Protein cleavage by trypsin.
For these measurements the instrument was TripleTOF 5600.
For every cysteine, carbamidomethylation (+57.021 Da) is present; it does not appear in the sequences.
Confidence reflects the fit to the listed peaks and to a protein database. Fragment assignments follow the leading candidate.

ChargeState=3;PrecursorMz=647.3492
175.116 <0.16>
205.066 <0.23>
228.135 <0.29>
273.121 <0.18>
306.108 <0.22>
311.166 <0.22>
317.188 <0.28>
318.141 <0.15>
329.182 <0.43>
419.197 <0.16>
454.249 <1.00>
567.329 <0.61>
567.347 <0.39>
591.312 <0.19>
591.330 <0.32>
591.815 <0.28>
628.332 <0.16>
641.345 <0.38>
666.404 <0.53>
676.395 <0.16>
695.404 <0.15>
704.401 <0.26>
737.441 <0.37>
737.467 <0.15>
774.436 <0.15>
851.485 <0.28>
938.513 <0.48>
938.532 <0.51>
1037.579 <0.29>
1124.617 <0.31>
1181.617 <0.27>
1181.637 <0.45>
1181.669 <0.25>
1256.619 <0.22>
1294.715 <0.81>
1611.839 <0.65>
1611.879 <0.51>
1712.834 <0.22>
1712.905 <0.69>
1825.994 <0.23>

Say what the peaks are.
175.116 → y1
205.066 → int GM[Oxidation]
228.135 → b3
273.121 → int SNA
306.108 → int TGM[Oxidation]
311.166 → b4-H2O
317.188 → y3
329.182 → b4
419.197 → int LTGM[Oxidation]
454.249 → y4
567.329 → y5
591.330 → y12(2+)
641.345 → prec-H2O(3+)
666.404 → y6
695.404 → y14-H2O(2+)
704.401 → y14(2+)
737.441 → y7
851.485 → y8
938.513 → y9
938.532 → b11-CH4SO
1037.579 → y10
1124.617 → y11
1181.637 → y12
1256.619 → b14-H2O
1294.715 → y13
1611.879 → y16
1712.905 → y17
1825.994 → y18

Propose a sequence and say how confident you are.
GGLTGM[Oxidation]LLGSVSNAVLHAAR
Conf.: 0.99

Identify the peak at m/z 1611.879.
m/z: 1611.879 | Ion: y16 | Description: the last 16 residues (GMLLGSVSNAVLHAAR), charge 1+

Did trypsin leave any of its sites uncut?
Missed sites: 0.